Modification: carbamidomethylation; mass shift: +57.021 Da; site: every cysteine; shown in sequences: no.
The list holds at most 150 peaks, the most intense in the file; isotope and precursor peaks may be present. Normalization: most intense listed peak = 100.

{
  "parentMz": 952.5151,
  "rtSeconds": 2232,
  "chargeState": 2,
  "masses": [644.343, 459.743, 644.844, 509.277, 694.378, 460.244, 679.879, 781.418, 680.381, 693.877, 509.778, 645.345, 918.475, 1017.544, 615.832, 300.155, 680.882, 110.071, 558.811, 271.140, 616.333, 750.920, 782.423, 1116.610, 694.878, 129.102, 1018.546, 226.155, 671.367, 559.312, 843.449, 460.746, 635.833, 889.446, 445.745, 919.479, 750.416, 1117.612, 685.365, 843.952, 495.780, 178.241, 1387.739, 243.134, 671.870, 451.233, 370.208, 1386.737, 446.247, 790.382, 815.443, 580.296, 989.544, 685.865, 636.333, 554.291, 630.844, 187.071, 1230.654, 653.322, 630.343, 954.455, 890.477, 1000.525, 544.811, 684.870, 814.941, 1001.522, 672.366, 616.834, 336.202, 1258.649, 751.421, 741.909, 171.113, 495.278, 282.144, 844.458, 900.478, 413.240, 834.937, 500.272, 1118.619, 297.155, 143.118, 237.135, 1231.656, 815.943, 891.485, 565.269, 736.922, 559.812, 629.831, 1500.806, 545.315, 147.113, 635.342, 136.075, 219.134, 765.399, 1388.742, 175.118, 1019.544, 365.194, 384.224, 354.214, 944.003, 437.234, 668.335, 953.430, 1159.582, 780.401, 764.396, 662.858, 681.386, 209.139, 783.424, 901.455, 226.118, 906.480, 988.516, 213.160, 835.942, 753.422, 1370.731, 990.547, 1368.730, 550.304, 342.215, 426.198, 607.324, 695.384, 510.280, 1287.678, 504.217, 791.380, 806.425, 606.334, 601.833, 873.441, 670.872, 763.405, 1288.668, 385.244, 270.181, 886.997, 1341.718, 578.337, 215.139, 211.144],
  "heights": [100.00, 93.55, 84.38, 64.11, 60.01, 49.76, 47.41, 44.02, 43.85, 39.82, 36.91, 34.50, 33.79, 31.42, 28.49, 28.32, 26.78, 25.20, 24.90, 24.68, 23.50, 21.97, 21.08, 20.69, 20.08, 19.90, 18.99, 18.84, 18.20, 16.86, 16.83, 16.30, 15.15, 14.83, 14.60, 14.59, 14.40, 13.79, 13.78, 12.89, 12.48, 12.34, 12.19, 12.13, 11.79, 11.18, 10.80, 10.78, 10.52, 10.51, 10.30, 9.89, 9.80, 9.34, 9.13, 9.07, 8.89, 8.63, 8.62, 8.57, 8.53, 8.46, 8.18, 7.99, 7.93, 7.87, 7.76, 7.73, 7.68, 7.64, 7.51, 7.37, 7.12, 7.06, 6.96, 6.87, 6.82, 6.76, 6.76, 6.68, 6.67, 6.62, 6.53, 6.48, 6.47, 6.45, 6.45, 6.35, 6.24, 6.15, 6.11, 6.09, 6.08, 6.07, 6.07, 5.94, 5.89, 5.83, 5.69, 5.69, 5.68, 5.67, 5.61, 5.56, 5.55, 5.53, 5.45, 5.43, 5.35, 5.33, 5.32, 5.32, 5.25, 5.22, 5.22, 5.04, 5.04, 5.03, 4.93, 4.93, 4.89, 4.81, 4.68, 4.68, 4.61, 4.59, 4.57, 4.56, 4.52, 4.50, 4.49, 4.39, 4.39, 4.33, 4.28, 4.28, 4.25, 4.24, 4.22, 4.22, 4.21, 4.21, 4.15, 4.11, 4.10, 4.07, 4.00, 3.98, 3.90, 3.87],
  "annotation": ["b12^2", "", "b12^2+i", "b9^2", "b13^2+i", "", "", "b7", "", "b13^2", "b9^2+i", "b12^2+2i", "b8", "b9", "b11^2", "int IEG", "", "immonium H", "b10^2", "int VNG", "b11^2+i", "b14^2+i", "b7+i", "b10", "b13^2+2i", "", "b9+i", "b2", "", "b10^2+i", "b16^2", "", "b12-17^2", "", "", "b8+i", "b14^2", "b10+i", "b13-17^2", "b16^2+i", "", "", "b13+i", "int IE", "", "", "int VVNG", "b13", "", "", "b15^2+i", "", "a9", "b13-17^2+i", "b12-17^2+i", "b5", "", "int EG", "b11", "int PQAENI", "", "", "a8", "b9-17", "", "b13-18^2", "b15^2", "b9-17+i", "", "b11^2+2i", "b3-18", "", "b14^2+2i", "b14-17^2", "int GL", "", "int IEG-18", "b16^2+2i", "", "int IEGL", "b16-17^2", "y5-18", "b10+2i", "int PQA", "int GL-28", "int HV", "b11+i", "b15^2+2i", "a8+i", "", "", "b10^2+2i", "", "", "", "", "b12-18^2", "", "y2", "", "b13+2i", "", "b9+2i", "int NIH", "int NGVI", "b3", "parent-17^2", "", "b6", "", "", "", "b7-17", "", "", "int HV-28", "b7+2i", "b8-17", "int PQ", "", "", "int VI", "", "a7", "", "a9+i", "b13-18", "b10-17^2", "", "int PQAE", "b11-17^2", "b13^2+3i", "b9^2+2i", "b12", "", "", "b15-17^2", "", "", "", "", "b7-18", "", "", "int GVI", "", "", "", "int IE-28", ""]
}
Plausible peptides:
1) KPQAENIHVVNGVIEGLS [99%]
Modified residues: none; Share of listed intensity explained: 68%; Backbone bonds with an ion: 14 of 17; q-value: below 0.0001; Species: Prevotella intermedia; Measured neutral mass: 1903.016 Da; Order not fixed by the main ion series: K1-P2, A4-E5, L17-S18

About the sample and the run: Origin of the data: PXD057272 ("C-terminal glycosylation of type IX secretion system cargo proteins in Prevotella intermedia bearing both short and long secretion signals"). Sampled organism(s): Prevotella intermedia ATCC 25611 = DSM 20706. Sample details: strain: ATCC 25611; medium: brain-heart infusion and tryptic soy broth with hemin, vitamin K and cysteine; time: 24 h growth. Peptides were generated by digestion with trypsin. The instrument used was Orbitrap Fusion Lumos.